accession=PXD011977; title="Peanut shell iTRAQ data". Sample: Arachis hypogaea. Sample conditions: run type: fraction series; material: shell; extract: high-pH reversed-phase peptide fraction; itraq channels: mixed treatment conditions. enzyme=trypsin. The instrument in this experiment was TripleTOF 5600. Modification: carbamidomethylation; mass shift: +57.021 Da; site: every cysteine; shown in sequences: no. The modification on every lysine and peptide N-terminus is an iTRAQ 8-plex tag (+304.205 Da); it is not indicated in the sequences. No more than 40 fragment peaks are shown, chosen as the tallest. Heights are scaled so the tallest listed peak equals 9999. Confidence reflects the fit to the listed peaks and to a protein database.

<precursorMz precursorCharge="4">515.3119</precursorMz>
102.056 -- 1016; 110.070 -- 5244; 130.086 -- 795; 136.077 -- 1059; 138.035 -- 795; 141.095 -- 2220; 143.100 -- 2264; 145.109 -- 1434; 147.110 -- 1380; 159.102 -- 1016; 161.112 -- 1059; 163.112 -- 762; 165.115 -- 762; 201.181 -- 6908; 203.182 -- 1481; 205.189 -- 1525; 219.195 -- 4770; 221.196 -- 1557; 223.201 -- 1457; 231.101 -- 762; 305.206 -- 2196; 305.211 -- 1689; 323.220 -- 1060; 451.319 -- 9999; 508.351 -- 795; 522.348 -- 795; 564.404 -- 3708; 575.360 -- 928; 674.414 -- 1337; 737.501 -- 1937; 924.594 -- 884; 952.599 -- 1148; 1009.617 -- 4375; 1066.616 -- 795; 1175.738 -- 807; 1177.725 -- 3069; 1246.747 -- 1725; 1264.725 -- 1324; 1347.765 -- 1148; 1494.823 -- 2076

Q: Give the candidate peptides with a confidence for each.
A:
- KQSGPASTEIK (0.99)

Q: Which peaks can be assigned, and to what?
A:
imm. E 102.056
cleaved tag 305.211
y1 451.319
y2 564.404
b1 737.501
a3 924.594
b3 952.599
b4 1009.617
b6 1177.725
b7-H2O 1246.747
b7 1264.725
b8-H2O 1347.765
b9 1494.823

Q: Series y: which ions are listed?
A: y1 and y2.

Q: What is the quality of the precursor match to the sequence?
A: From the calculated m/z, 515.3135, an error of -3.1 ppm follows.